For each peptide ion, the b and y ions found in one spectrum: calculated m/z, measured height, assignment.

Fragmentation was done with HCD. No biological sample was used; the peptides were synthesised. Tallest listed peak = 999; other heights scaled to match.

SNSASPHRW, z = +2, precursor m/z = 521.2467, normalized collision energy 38
202.0822 | 480 [b2]
205.0972 | 90 [y1]
289.1143 | 130 [b3]
298.1586 | 190 [y4^2+]
341.6746 | 60 [y5^2+]
361.1983 | 170 [y2]
420.7092 | 60 [y7^2+]
498.2572 | 160 [y3]
595.3099 | 999 [y4]
682.3420 | 739 [y5]
753.3791 | 390 [y6]
840.4111 | 669 [y7]

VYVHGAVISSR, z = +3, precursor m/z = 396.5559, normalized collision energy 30
175.1190 | 110 [y1]
231.6372 | 20 [y4^2+]
262.1510 | 70 [y2]
263.1390 | 50 [b2]
278.6476 | 10 [b5^2+]
349.1830 | 569 [y3]
413.7301 | 999 [y8^2+]
462.2671 | 340 [y4]
463.2643 | 160 [y9^2+]
463.7584 | 50 [b9^2+]
499.2664 | 20 [b4]
544.7960 | 130 [y10^2+]
556.2878 | 40 [b5]
561.3355 | 120 [y5]
627.3250 | 210 [b6]
632.3726 | 100 [y6]
689.3940 | 559 [y7]
726.3933 | 80 [b7]
826.4530 | 120 [y8]

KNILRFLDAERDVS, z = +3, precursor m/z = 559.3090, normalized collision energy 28
106.0499 | 30 [y1]
205.1183 | 10 [y2]
243.1452 | 20 [b2]
356.2292 | 20 [b3]
443.2871 | 30 [b7^2+]
469.3133 | 20 [b4]
476.2463 | 10 [y4]
500.8005 | 80 [b8^2+]
604.3069 | 30 [y10^2+]
605.2889 | 20 [y5]
660.8489 | 170 [y11^2+]
676.3260 | 110 [y6]
717.3910 | 290 [y12^2+]
736.4044 | 20 [b12^2+]
774.4125 | 999 [y13^2+]
785.9387 | 10 [b13^2+]
791.3530 | 60 [y7]

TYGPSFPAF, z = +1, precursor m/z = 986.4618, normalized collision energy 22
334.1761 | 319 [y3]
481.2445 | 144 [y4]
506.2245 | 21 [b5]
653.2930 | 999 [b6]
665.3293 | 247 [y6]
722.3508 | 505 [y7]
750.3457 | 41 [b7]
821.3828 | 144 [b8]
885.4141 | 21 [y8]

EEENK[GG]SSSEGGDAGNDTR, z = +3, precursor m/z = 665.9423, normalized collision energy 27
175.1190 | 30 [y1]
259.0925 | 130 [b2]
276.1666 | 190 [y2]
317.1512 | 80 [y6^2+]
374.6646 | 100 [y7^2+]
391.1936 | 90 [y3]
403.1754 | 80 [y8^2+]
431.6861 | 90 [y9^2+]
496.2074 | 100 [y10^2+]
502.1780 | 40 [b4]
505.2365 | 150 [y4]
539.7234 | 80 [y11^2+]
562.2579 | 959 [y5]
626.7554 | 100 [y13^2+]
633.2951 | 529 [y6]
682.2659 | 40 [b12^2+]
744.3159 | 90 [b5]
747.8244 | 140 [y14^2+]
748.3220 | 450 [y7]
804.8459 | 190 [y15^2+]
805.3435 | 500 [y8]
831.3479 | 70 [b6]
862.3649 | 999 [y9]
869.3672 | 180 [y16^2+]
918.3799 | 60 [b7]
991.4075 | 180 [y10]
1005.4120 | 30 [b8]
1078.4396 | 90 [y11]
1165.4716 | 50 [y12]
1252.5037 | 60 [y13]

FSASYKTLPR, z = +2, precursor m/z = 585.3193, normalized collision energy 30
175.1190 | 50 [y1]
235.1077 | 250 [b2]
272.1717 | 240 [y2]
306.1448 | 50 [b3]
385.2558 | 80 [y3]
389.2345 | 80 [y6^2+]
393.1768 | 110 [b4]
432.7505 | 240 [y7^2+]
468.2691 | 669 [y8^2+]
486.3035 | 619 [y4]
511.7851 | 999 [y9^2+]
614.3984 | 460 [y5]
777.4617 | 340 [y6]
864.4938 | 470 [y7]
935.5309 | 370 [y8]
1022.5629 | 110 [y9]

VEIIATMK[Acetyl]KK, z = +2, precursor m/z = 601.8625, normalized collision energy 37
147.1128 | 110 [y1]
229.1183 | 999 [b2]
275.2078 | 110 [y2]
342.2024 | 230 [b3]
374.7229 | 40 [y6^2+]
431.2650 | 70 [y7^2+]
445.3133 | 150 [y3]
455.2864 | 10 [b4]
487.8070 | 50 [y8^2+]
576.3538 | 120 [y4]
677.4014 | 260 [y5]
748.4386 | 629 [y6]
861.5226 | 440 [y7]
974.6067 | 200 [y8]
1103.6493 | 50 [y9]

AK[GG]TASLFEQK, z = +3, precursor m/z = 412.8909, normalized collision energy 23
147.1128 | 30 [y1]
243.6372 | 20 [b4^2+]
275.1714 | 110 [y2]
276.1448 | 260 [y4^2+]
287.1532 | 30 [b5^2+]
314.1823 | 70 [b2]
332.6869 | 70 [y5^2+]
376.2029 | 20 [y6^2+]
404.2140 | 200 [y3]
415.2299 | 110 [b3]
486.2671 | 80 [b4]
551.2824 | 999 [y4]
573.2991 | 410 [b5]
664.3665 | 180 [y5]
686.3832 | 210 [b6]
751.3985 | 310 [y6]
822.4356 | 30 [y7]
833.4516 | 20 [b7]
923.4833 | 10 [y8]

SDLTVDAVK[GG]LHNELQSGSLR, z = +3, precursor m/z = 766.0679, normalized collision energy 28
175.1190 | 20 [y1]
203.0663 | 110 [b2]
316.1503 | 170 [b3]
417.1980 | 200 [b4]
432.2565 | 20 [y4]
516.2664 | 20 [b5]
519.2885 | 60 [y5]
570.7914 | 50 [y10^2+]
627.3335 | 90 [y11^2+]
631.2933 | 20 [b6]
647.3471 | 60 [y6]
702.3304 | 20 [b7]
748.4024 | 260 [y12^2+]
797.9366 | 200 [y13^2+]
833.4552 | 270 [y14^2+]
889.4738 | 50 [y8]
890.9686 | 999 [y15^2+]
940.5029 | 619 [y16^2+]
991.0267 | 519 [y17^2+]
1003.5167 | 110 [y9]
1047.5687 | 70 [y18^2+]
1140.5756 | 110 [y10]
1253.6597 | 70 [y11]
1495.7976 | 20 [y12]

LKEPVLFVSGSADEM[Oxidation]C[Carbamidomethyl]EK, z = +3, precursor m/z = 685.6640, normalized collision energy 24
147.1128 | 146 [y1]
242.1863 | 157 [b2]
276.1554 | 45 [y2]
340.7207 | 22 [b6^2+]
371.2289 | 146 [b3]
414.1491 | 56 [y6^2+]
414.2549 | 281 [b7^2+]
436.1860 | 123 [y3]
449.6677 | 101 [y7^2+]
463.7891 | 236 [b8^2+]
493.1837 | 168 [y8^2+]
507.3051 | 146 [b9^2+]
521.6945 | 191 [y9^2+]
535.8159 | 56 [b10^2+]
565.2104 | 483 [y10^2+]
567.3501 | 157 [b5]
579.3319 | 56 [b11^2+]
583.2214 | 146 [y4]
614.7446 | 213 [y11^2+]
614.8505 | 45 [b12^2+]
672.3639 | 45 [b13^2+]
680.4341 | 348 [b6]
688.2789 | 90 [y12^2+]
712.2640 | 236 [y5]
744.8209 | 22 [y13^2+]
810.4029 | 22 [b15^2+]
827.2910 | 775 [y6]
827.5026 | 853 [b7]
842.8815 | 67 [y15^2+]
898.3281 | 415 [y7]
907.4028 | 56 [y16^2+]
926.5710 | 404 [b8]
954.9395 | 22 [b17^2+]
971.4503 | 22 [y17^2+]
985.3601 | 393 [y8]
1013.6030 | 101 [b9]
1042.3816 | 674 [y9]
1070.6245 | 67 [b10]
1129.4136 | 999 [y10]
1157.6565 | 34 [b11]
1228.4821 | 135 [y11]
1228.6936 | 11 [b12]
1375.5504 | 22 [y12]

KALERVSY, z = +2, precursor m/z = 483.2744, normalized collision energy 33
182.0812 | 70 [y1]
200.1394 | 40 [b2]
269.1132 | 50 [y2]
299.6872 | 10 [b5^2+]
313.2234 | 20 [b3]
349.2214 | 10 [b6^2+]
392.7374 | 30 [b7^2+]
524.2827 | 80 [y4]
598.3671 | 20 [b5]
653.3253 | 170 [y5]
766.4094 | 589 [y6]
837.4465 | 999 [y7]